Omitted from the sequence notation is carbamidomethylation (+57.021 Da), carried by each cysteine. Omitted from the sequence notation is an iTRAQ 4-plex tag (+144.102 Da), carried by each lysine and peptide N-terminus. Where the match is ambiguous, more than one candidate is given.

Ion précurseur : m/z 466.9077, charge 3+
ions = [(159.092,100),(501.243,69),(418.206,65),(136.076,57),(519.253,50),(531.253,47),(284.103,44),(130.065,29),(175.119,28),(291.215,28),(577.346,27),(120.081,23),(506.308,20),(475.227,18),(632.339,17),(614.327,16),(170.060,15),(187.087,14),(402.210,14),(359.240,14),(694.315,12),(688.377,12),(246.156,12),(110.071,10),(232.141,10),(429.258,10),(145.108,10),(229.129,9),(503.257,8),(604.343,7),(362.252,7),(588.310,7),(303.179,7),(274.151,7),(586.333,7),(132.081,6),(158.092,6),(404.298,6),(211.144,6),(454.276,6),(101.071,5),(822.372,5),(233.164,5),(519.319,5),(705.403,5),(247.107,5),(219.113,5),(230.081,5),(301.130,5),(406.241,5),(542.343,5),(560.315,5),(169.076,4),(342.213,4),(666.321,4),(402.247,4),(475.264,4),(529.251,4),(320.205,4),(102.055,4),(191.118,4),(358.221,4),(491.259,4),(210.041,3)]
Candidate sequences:
- EQEYQAFLAR, confident, 99%
Modifications: only the fixed ones
Error: -3.5 ppm
Observed mass: 1397.701 Da
Residues whose order the peaks leave open: none
Annotation:
101.071: imm(Q)
102.055: imm(E)
120.081: imm(F)
136.076: imm(Y)
145.108: whole tag
158.092: y1-NH3
175.119: y1
229.129: y2-NH3
246.156: y2
274.151: b1
342.213: y3-NH3
359.240: y3
402.210: b2
503.257: a3
506.308: y4
531.253: b3
560.315: y5-NH3
577.346: y5
666.321: a4
688.377: y6-NH3
694.315: b4
705.403: y6
822.372: b5

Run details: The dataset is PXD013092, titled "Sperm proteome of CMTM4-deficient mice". The sample is from Mus musculus. Conditions of this sample: material: sperm; itraq mix: Cmtm4 knockout and wild type. Digestion: trypsin. Spectra from Q Exactive.